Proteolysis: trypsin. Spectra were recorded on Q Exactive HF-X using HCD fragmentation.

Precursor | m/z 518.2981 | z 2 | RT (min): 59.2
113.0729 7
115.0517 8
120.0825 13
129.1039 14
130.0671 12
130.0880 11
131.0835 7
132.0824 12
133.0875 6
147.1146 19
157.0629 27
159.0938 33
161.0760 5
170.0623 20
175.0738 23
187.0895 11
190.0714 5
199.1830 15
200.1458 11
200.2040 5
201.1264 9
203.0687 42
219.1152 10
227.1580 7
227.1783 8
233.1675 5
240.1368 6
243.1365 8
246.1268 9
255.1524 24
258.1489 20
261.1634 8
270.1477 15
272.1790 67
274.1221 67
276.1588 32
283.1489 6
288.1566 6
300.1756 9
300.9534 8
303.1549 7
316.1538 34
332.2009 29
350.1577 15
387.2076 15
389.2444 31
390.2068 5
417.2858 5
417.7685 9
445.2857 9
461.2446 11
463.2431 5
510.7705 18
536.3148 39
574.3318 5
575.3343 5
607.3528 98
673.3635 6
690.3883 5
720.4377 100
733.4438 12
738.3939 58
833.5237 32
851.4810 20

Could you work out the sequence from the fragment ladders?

Precursor m/z = 518.2981, charge = 2+, neutral mass = 1034.582 Da.

y series, reading in from the C-terminus, initial value water plus a proton (19.018):
y1 147.1146: +128.0968 = K
y2 276.1588: +129.0442 = E
y3 389.2444: +113.0856 = L/I
y4 536.3148: +147.0704 = F
y5 607.3528: +71.0380 = A
y6 720.4377: +113.0849 = L/I
y7 833.5237: +113.0860 = L/I
The last y ion falls 202.07 short of MH+, which corresponds to a gap that could be A + M, or C + V, or D + S

The b ions, taken from the N-terminus, build up from a proton (1.007):
b2 203.0687: +202.0614 = a gap that could be A + M, or C + V, or D + S
b3 316.1538: +113.0851 = L/I

What the steps support is [gap 202.0614]LLAFLEK; they leave the rest open. Leu and Ile weigh the same, so both are written L.

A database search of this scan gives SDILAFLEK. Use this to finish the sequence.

- SD: calculated 202.059, observed 202.0614
The whole peptide comes to 1034.565 Da, against 1034.582 measured.

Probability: 0.99
Assignments:
| m/z | ion |
|---|---|
| 720.4377 | y6 |
| 607.3528 | y5 |
| 203.0687 | b2 |
| 536.3148 | y4 |
| 316.1538 | b3 |
| 833.5237 | y7 |
| 276.1588 | y2 |
| 389.2444 | y3 |
| 332.2009 | internal LAF |
| 175.0738 | a2 |
| 258.1489 | y2-18 |
| 147.1146 | y1 |
| 199.1830 | internal IL-28 |
| 129.1039 | y1-18 |
| 120.0825 | immonium F |
| 461.2446 | internal AFLE |
| 130.0880 | y1-17 |
| 219.1152 | internal AF |
| 445.2857 | internal ILAF |
| 243.1365 | internal LE |
| 227.1783 | internal IL |
| 261.1634 | internal FL |
| 288.1566 | a3 |
| 390.2068 | internal FLE |
| 233.1675 | internal FL-28 |